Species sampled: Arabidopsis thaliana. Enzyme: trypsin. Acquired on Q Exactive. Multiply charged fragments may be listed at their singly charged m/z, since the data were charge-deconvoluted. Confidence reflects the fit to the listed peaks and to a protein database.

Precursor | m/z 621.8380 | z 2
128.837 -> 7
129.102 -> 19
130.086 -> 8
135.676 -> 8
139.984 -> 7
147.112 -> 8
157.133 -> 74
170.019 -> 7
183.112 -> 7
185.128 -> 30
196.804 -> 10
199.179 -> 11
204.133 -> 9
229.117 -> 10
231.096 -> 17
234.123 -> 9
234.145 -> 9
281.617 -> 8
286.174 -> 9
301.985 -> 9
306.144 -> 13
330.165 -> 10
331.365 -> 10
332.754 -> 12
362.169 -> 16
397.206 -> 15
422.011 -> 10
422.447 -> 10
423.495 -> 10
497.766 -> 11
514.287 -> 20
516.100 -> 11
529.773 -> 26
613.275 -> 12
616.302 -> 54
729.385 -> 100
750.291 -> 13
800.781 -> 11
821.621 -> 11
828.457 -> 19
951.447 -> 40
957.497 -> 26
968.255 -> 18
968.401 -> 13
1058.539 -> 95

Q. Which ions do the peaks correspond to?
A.
| m/z | ion |
|---|---|
| 729.385 | y7 |
| 1058.539 | y10 |
| 157.133 | a2 |
| 616.302 | y6 |
| 185.128 | b2 |
| 529.773 | y10^2 |
| 957.497 | y9 |
| 514.287 | b5 |
| 129.102 | y1-H2O |
| 828.457 | y8 |
| 231.096 | internal TE |
| 397.206 | b4-H2O |
| 330.165 | internal TEV |
| 229.117 | internal EV |
| 286.174 | b3 |
| 234.145 | y2 |
| 130.086 | y1-NH3 |
| 147.112 | y1 |

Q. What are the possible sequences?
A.
* AITEVLGTHSSK [99%]

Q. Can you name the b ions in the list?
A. b2, b3 and b5.

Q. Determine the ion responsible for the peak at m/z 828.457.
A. m/z 828.457 is due to y8, that is, the last 8 residues (VLGTHSSK), charge 1+.

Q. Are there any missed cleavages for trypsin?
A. Zero missed sites.